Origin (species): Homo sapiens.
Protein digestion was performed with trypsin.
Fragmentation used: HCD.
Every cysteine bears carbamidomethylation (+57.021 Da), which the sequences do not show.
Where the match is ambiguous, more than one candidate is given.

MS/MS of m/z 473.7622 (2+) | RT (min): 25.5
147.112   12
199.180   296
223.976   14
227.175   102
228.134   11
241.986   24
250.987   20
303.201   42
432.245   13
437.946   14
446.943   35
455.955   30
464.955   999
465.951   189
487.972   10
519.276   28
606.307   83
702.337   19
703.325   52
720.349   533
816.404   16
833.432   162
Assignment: ILNSSEGVK
Match probability: 99%
Molecular formula: C40H71N11O15
Mass error: -3.4 ppm
Explained intensity: 51%
Backbone bonds with an ion: 7 of 8
Protein's organism: Homo sapiens
Residues the ladder does not order: G7-V8
Peak annotations:
147.112   12 <y1>
199.180   296 <a2>
223.976   14 <n/a>
227.175   102 <b2>
228.134   11 <internal LN>
241.986   24 <n/a>
250.987   20 <n/a>
303.201   42 <y3>
432.245   13 <y4>
437.946   14 <n/a>
446.943   35 <n/a>
455.955   30 <n/a>
464.955   999 <n/a>
465.951   189 <n/a>
487.972   10 <n/a>
519.276   28 <y5>
606.307   83 <y6>
702.337   19 <y7-H2O>
703.325   52 <y7-NH3>
720.349   533 <y7>
816.404   16 <y8-NH3>
833.432   162 <y8>